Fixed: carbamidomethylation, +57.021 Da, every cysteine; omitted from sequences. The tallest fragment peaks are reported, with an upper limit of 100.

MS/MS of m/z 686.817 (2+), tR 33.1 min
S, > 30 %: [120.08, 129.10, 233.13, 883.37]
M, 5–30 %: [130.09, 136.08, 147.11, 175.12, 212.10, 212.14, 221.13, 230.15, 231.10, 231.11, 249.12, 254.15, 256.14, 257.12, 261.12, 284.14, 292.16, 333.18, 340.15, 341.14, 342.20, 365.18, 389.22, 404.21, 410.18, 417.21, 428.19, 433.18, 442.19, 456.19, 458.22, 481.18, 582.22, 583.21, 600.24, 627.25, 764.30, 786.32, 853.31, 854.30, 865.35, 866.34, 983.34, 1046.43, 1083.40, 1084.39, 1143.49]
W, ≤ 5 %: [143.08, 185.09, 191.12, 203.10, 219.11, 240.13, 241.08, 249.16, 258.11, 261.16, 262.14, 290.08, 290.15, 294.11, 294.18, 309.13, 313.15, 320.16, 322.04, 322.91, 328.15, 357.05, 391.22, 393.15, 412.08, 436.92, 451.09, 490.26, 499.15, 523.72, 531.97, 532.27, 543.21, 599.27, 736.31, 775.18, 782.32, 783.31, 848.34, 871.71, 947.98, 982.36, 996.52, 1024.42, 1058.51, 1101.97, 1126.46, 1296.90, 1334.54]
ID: TKPYPWGDGNHT [0.98]
Modifications: none | Elemental formula: C62H85N17O19 | Calculated mass: 1371.6208 Da | Intensity explained: 32% | Bond coverage: 8 of 11 | From protein: Cytochrome c oxidase subunit 6A2, mitochondrial (COX6A2, Q02221) | Taxon: Homo sapiens | Order taken from the database: T1-K2, G9-N10, H11-T12
Fragment matches: 257.12 = y2; 428.19 = y4; 543.21 = y5; 600.24 = y6; 786.32 = y7; 883.37 = y8; 442.19 = y8^2+; 1046.43 = y9; 523.72 = y9^2+; 1143.49 = y10; 230.15 = b2; 490.26 = b4; 410.18 = y4-18; 582.22 = y6-18; 583.21 = y6-17; 865.35 = y8-18; 866.34 = y8-17; 433.18 = y8-18^2+; 1126.46 = y10-17; 212.14 = b2-18; 309.13 = GNH internal; 389.22 = KPY internal; 456.19 = PWGD internal; 627.25 = PWGDGN internal; 136.08 = immonium Y

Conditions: Source organism: Homo sapiens. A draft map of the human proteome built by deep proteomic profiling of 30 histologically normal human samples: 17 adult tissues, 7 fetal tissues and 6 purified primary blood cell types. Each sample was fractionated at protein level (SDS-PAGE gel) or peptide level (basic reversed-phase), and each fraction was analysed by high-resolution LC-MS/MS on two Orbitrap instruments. Experimental condition: clinical group: histologically normal; time: adult; material: heart; extract: basic reversed-phase peptide fractionation; method: basic reversed-phase fractionation, LTQ Orbitrap Elite; fraction: 14. Fragmentation = HCD.